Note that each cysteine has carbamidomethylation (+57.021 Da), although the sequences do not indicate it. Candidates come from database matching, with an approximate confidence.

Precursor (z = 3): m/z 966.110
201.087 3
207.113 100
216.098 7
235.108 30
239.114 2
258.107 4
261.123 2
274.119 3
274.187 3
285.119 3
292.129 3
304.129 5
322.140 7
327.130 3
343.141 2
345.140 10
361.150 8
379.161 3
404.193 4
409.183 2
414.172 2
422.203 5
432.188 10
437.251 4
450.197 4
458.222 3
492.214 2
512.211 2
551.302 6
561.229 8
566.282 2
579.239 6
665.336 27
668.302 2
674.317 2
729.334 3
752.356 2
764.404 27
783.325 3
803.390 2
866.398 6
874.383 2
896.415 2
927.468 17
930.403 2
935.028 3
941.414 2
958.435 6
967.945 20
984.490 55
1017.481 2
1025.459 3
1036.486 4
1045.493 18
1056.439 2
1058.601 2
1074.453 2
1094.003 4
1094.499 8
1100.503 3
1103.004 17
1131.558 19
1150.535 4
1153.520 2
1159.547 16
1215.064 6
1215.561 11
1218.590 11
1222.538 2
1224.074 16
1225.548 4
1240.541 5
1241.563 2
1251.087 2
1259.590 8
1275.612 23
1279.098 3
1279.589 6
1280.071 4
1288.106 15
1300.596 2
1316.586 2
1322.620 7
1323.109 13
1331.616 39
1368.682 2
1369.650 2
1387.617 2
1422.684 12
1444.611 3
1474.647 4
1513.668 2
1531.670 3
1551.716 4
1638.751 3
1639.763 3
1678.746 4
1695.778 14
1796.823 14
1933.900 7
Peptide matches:
  TFSGAEVDGVHTGSEFGSFGYVNNYVR (very high, 99%)
Molecular formula: C129H182N34O43
Calculated mass: 2895.3100 Da
Explained intensity: 42%
Bonds covered: 16 of 26
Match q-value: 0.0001
Source protein: TonB-dependent receptor (F7D13_10790, A0ABX6EMH0)
Measured neutral mass: 2895.308 Da
Peak labels:
* 216.098 = int. SGA
* 258.107 = int. GAE
* 274.119 = int. FSG-H2O
* 274.187 = y2
* 292.129 = int. FSG
* 345.140 = int. SGAE
* 409.183 = int. DGVH
* 437.251 = y3
* 566.282 = y9(2+)
* 665.336 = y5
* 674.317 = b7-H2O
* 764.404 = y6
* 874.383 = b18-H2O(2+)
* 927.468 = y7
* 958.435 = y17-H2O(2+)
* 984.490 = y8
* 1036.486 = y19-H2O(2+)
* 1045.493 = y19(2+)
* 1094.003 = y20-H2O(2+)
* 1094.499 = y20-NH3(2+)
* 1100.503 = b11
* 1103.004 = y20(2+)
* 1131.558 = y9
* 1218.590 = y10
* 1275.612 = y11
* 1422.684 = y12
* 1474.647 = b15
* 1551.716 = y13
* 1638.751 = y14
* 1639.763 = y14 13C
* 1678.746 = b17
* 1695.778 = y15
* 1796.823 = y16

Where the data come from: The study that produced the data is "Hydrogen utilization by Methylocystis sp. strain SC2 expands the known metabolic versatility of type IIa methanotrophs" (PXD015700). Source species: Methylocystis hydrogenophila. Experimental condition: strain: SC2; material: cells. Proteins were cut into peptides with trypsin. The spectra were recorded on Q Exactive.